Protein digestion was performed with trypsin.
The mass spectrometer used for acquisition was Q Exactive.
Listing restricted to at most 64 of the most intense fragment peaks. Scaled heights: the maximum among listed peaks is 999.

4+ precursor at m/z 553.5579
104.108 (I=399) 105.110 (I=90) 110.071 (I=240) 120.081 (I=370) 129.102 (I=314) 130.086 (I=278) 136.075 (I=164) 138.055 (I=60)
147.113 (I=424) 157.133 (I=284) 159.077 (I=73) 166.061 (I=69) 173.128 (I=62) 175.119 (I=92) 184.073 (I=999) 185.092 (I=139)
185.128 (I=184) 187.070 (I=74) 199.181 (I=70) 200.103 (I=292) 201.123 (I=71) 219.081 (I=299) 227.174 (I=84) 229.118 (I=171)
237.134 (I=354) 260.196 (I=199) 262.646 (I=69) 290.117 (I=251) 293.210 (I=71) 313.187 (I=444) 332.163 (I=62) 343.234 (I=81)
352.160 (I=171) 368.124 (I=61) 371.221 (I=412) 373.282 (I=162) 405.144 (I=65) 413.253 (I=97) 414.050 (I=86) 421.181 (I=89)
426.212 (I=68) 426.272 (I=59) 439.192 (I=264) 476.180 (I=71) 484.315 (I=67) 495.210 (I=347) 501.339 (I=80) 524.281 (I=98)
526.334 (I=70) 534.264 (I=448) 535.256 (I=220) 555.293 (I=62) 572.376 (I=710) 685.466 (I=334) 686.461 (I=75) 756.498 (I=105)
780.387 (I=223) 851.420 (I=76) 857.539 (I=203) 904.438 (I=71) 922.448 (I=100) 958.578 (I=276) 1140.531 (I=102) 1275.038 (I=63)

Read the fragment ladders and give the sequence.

The precursor has m/z 553.5579 and charge 4+, which gives a neutral mass of 2210.202 Da.

y series, reading in from the C-terminus, initial value water plus a proton (19.018):
y1 147.113: +128.095 = K
y2 260.196: +113.083 = L/I
y3 373.282: +113.086 = L/I
y4 501.339: +128.057 = Q
y5 572.376: +71.037 = A
y6 685.466: +113.090 = L/I
y7 756.498: +71.032 = A
y8 857.539: +101.041 = T
y9 958.578: +101.039 = T
MH+ - last y ion: 1252.63 = a stretch of undetermined residues

Reading from the N-terminal end, the b series starts at a proton (1.007):
b2 237.134: +236.127 = a gap consistent with H + V
b3 352.160: +115.026 = D
b4 439.192: +87.032 = S
b? 780.387: +341.195 = a stretch of undetermined residues
b? 851.420: +71.033 = A
b? 922.448: +71.028 = A
b? 1140.531: +218.083 = a gap consistent with A + M(+15.99), or M + S

Between the cleavages of b 1140.531 and y 958.578, by the precursor mass: 113.11 = L/I

Partial sequence: (236.127 Da)DS(341.195 Da)AA(218.083 Da)LTTALAQLLK. Mass does not tell L from I, so L stands for either.

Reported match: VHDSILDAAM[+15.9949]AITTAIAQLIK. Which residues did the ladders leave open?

VH accounts for the 236.127 gap (calc. 236.127).
ILD accounts for the 341.195 gap (calc. 341.195).
M[+15.9949]A accounts for the 218.083 gap (calc. 218.073).
Peptide mass: 2210.198 Da (calculated).

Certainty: 99%
Peak labels:
147.113  y1 +K
260.196  y2 +I
373.282  y3 +L
501.339  y4 +Q
572.376  y5 +A
685.466  y6 +I
343.234  y6++
756.498  y7 +A
857.539  y8 +T
958.578  y9 +T
237.134  b2 +VH
352.160  b3 +D
439.192  b4 +S
780.387  b7 +ILD
851.420  b8 +A
426.212  b8++
922.448  b9 +A
535.256  b10++ +M[+15.9949]
1140.531  b11 +A
129.102  y1-H2O
130.086  y1-NH3
484.315  y4-NH3
421.181  b4-H2O
534.264  b5-H2O
904.438  b9-H2O
157.133  int(AI-CO)
159.077  int(DA-CO)
173.128  int(SI-CO)
185.128  int(AI)
187.070  int(DA)
199.181  int(IL-CO)
200.103  int(AQ)
201.123  int(SI)
219.081  int(AM[+15.9949])
227.174  int(IL)
229.118  int(LD)
290.117  int(AAM[+15.9949])
313.187  int(IAQ)
332.163  int(M[+15.9949]AI)
405.144  int(DAAM[+15.9949])
426.272  int(IAQL)
110.071  imm. H